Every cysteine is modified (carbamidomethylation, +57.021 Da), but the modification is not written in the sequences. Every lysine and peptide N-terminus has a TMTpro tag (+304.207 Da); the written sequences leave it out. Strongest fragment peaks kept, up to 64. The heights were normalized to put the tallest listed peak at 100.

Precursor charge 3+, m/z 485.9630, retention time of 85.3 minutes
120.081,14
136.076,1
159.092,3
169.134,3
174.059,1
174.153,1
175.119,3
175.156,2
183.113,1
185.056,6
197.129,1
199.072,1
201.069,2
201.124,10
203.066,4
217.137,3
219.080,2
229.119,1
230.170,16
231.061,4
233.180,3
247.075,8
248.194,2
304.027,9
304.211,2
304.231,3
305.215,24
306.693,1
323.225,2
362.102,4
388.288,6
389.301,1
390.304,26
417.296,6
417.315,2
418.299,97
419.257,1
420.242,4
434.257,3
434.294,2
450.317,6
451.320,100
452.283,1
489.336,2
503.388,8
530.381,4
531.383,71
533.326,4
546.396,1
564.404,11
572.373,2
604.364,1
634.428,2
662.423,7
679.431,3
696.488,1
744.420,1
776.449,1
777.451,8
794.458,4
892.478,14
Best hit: LLMDDLK
Confidence: 0.99
Other candidates: none in contention
Precursor error: +0.5 ppm; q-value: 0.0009; Neutral mass: 1454.867 Da
Annotated peaks:
DL-CO internal	201.12
DD-CO internal	203.07
MD-CO internal	219.08
DL internal	229.12
DD internal	231.06
MD internal	247.08
cleaved tag	305.22
MDD internal	362.10
a(1)+	390.30
b(1)+	418.30
y(1)-NH3+	434.29
y(1)+	451.32
a(2)+	503.39
b(2)+	531.38
y(2)-H2O+	546.40
y(2)+	564.40
a(3)+	634.43
b(3)+	662.42
y(3)+	679.43
y(4)-H2O+	776.45
b(4)+	777.45
y(4)+	794.46
b(5)+	892.48

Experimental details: The biological source of the sample is Rattus norvegicus. Conditions of this sample: strain: Wistar (RjHan:WI), male; material: liver; fraction: 1. Digestion of the proteins employed trypsin. Data were collected with HCD fragmentation on Q Exactive HF.